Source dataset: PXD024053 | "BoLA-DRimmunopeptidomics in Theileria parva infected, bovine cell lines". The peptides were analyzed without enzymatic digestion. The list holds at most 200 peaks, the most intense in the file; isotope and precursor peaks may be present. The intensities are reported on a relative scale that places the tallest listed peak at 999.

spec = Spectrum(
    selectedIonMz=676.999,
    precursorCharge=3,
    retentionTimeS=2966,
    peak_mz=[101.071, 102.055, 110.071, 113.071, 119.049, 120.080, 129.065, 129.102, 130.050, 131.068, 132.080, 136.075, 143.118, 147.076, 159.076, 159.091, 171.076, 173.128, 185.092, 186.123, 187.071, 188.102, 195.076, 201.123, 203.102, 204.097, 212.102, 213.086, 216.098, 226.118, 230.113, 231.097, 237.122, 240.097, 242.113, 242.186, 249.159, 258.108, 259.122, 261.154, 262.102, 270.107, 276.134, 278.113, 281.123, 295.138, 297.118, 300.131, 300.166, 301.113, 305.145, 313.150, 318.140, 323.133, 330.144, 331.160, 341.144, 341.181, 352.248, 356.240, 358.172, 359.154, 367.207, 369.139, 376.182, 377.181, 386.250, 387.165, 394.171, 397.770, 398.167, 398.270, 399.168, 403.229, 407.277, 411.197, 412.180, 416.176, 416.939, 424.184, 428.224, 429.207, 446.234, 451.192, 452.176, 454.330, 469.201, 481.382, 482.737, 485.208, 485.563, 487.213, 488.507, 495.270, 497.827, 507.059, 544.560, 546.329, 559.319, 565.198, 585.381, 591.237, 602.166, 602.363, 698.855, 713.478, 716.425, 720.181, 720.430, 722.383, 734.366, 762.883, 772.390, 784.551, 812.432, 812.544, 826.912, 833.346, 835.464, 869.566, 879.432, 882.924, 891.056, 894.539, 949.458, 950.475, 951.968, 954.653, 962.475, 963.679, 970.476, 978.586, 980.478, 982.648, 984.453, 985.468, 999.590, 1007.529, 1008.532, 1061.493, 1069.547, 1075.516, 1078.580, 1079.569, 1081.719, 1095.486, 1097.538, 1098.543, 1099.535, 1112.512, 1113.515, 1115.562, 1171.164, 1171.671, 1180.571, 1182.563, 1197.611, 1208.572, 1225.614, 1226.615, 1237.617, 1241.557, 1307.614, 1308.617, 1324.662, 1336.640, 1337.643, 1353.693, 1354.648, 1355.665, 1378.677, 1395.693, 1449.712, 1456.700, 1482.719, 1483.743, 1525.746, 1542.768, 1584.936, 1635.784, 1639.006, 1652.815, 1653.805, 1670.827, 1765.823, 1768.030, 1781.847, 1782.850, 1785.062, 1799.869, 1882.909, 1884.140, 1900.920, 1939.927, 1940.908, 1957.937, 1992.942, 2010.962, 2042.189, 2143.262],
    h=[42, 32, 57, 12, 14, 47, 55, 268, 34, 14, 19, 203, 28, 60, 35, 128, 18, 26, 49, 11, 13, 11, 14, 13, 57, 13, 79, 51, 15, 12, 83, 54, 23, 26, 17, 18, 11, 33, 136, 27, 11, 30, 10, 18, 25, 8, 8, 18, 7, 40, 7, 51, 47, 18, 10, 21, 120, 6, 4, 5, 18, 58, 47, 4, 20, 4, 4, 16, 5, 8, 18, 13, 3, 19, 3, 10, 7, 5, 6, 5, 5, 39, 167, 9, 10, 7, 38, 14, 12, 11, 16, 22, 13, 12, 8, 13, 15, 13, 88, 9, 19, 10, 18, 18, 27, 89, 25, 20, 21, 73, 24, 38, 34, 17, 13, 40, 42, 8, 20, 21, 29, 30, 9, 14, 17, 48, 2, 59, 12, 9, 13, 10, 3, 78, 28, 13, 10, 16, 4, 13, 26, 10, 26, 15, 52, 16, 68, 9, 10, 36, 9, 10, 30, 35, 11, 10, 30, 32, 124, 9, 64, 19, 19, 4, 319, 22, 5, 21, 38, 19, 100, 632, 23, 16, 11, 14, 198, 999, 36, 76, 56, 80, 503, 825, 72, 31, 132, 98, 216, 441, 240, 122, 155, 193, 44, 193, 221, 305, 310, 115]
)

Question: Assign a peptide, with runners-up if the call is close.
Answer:
1. AGTEQFASMRDLYIKNGQ	secure, 99%

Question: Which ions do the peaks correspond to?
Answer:
a2	101.071
Imm-E	102.055
Imm-F	120.080
b2	129.065
y1-NH3	130.050
Imm-Y	136.075
y1	147.076
GT internal	159.076
y2-NH3	187.071
TE-CO internal	203.102
y2	204.097
b3-H2O	212.102
TE-H2O internal	213.086
b3	230.113
TE internal	231.097
EQ-H2O internal	240.097
IK internal	242.186
EQ internal	258.108
QF internal	276.134
y3-H2O	300.131
KNG internal	300.166
y3-NH3	301.113
y3	318.140
a4	331.160
b4-H2O	341.144
b4	359.154
GTEQ internal	416.176
y4-H2O	428.224
y4-NH3	429.207
y4	446.234
b5-H2O	469.201
b5	487.213
y5	559.319
y6	722.383
y13-H2O++	762.883
y14-H2O++	826.912
y7	835.464
y17-H2O++	970.476
y11	1324.662
y12-NH3	1378.677
y12	1395.693
y13-NH3	1525.746
y13	1542.768
y14-H2O	1652.815
y14-NH3	1653.805
y14	1670.827
y15-H2O	1781.847
y15-H2O iso1	1782.850
y15	1799.869
b17	1882.909
y16	1900.920
y17-H2O	1939.927
y17	1957.937

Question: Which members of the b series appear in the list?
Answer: b2, b3, b4, b5 and b17.

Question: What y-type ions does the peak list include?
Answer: y1, y2, y3, y4, y5, y6, y7, y11, y12, y13, y14, y15, y16 and y17.

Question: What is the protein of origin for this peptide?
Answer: Ras-related protein Rap-2c (RAP2C, Q08DI5), residues 59 to 76; the same sequence is also encoded elsewhere (other genes: 2).